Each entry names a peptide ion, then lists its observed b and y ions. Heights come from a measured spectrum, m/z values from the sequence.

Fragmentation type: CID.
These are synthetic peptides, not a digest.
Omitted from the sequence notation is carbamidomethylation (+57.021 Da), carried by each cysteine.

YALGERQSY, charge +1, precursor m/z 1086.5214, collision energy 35
397.172	10 y(3)
534.256	40 b(5)
553.273	340 y(4)
682.315	30 y(5)
690.357	480 b(6)
739.337	70 y(6)
818.416	110 b(7)
852.421	90 y(7)
905.448	220 b(8)
923.458	999 y(8)

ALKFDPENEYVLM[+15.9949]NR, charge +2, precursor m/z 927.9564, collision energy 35
313.223	20 b(3)
436.197	30 y(3)
460.292	110 b(4)
549.281	80 y(4)
575.319	420 b(5)
640.801	30 y(10)(2+)
648.350	50 y(5)
801.414	30 b(7)
811.413	80 y(6)
835.896	300 y(13)(2+)
892.438	40 y(14)(2+)
915.457	30 b(8)
940.456	30 y(7)
1044.500	40 b(9)
1054.499	70 y(8)
1183.541	20 y(9)
1207.563	30 b(10)
1280.594	999 y(10)
1306.631	80 b(11)
1395.621	230 y(11)
1419.715	40 b(12)
1542.689	220 y(12)
1566.751	20 b(13)
1680.794	10 b(14)

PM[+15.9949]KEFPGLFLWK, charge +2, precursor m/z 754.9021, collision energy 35
245.095	87 b(2)
333.192	130 y(2)
373.190	87 b(3)
382.229	130 y(6)(2+)
446.276	65 y(3)
458.733	22 b(8)(2+)
502.233	130 b(4)
504.289	22 y(8)(2+)
532.268	43 b(9)(2+)
568.811	43 y(9)(2+)
588.810	130 b(10)(2+)
593.345	130 y(4)
632.858	217 y(10)(2+)
649.301	217 b(5)
681.849	565 b(11)(2+)
706.429	282 y(5)
746.354	999 b(6)
763.450	43 y(6)
803.376	43 b(7)
860.503	521 y(7)
916.460	109 b(8)
1007.571	326 y(8)
1063.528	87 b(9)
1136.614	348 y(9)
1176.612	152 b(10)
1264.709	326 y(10)
1362.692	87 b(11)